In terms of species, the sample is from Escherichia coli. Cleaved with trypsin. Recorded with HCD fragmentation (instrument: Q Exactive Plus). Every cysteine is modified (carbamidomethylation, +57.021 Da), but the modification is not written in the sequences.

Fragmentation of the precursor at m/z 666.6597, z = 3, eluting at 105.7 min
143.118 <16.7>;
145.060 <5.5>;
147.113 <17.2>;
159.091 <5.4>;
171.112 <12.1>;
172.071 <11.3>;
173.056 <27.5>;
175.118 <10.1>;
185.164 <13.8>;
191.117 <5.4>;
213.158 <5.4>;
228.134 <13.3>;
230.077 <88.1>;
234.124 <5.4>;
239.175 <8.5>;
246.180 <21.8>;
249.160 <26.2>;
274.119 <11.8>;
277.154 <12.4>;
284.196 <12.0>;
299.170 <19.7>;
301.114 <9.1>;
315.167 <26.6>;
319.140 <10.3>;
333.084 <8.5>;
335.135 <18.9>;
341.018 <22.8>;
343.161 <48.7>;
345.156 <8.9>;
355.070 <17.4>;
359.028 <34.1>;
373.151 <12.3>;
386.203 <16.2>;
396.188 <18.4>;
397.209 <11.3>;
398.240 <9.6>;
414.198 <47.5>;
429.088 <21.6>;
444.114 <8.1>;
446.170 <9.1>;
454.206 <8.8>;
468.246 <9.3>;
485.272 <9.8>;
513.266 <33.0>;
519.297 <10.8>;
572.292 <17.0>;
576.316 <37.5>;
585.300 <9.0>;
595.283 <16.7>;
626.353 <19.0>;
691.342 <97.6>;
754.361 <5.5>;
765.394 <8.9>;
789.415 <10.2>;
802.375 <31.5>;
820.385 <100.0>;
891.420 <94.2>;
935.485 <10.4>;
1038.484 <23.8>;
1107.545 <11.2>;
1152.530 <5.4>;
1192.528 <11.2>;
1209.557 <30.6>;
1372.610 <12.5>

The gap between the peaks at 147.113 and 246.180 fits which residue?
Taking the difference yields 99.067, in agreement with valine (V), residue mass 99.068.

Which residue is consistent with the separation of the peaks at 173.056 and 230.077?
Subtraction gives 57.021, which matches the residue mass of glycine (G) (57.021).

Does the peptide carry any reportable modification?
Yes. On the peptide: deamidation on N14.

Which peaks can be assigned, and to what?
{"y1": 147.113, "y2": 246.180, "y4": 519.297, "y5": 576.316, "y6": 691.342, "y7": 820.385, "y8": 891.420, "y9": 1038.484, "y10": 1152.530, "y11": 1209.557, "y12": 1372.610, "b2": 173.056, "b3": 230.077, "b4": 343.161, "b5": 414.198, "b6": 513.266, "b7": 626.353, "b8": 789.415, "b11": 1107.545, "y7-H2O": 802.375, "y11-NH3": 1192.528, "b5-H2O": 396.188, "a2": 145.060, "a4": 315.167, "a5": 386.203, "a6": 485.272, "internal-GL-CO": 143.118, "internal-GL": 171.112, "internal-GN": 172.071, "internal-VL-CO": 185.164, "internal-VL": 213.158, "internal-GGL": 228.134, "internal-LY-CO": 249.160, "internal-CI": 274.119, "internal-LY": 277.154, "internal-LAV": 284.196, "internal-GGLA": 299.170, "internal-GNF": 319.140, "internal-N[Deamidated]GC": 333.084, "internal-YGN": 335.135, "internal-N[Deamidated]GCI": 446.170}

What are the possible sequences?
{"DGGLAVLYGNFAEN[Deamidated]GCIVK": "99%"}

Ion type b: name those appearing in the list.
b2, b3, b4, b5, b6, b7, b8 and b11.

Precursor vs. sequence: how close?
The error is +0.4 ppm, given a calculated m/z of 666.6594.

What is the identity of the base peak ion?
It is y7 at m/z 820.385: the last 7 residues (ENGCIVK), charge 1+.

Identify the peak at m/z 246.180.
m/z 246.180 is labelled y2, which refers to the last 2 residues (VK), charge 1+.